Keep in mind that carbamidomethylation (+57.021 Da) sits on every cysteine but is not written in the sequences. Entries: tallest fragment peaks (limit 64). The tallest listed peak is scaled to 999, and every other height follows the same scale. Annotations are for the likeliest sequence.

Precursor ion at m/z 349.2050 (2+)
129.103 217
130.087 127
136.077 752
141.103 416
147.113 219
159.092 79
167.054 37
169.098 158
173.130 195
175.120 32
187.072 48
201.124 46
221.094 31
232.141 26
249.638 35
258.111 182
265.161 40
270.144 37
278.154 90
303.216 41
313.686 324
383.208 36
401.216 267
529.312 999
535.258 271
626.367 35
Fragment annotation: 175.12 = y1 +R; 529.31 = y5; 265.16 = y5^2; 626.37 = y6 +P; 313.69 = y6^2; 169.10 = b2 +AP; 141.10 = a2
Putative peptide: APPSGIR - fair
Precursor neutral mass: 696.395 Da

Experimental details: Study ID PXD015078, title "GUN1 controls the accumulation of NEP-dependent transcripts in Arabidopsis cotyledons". The sample was obtained from Arabidopsis thaliana. Digestion enzyme: trypsin. Data acquired on Q Exactive.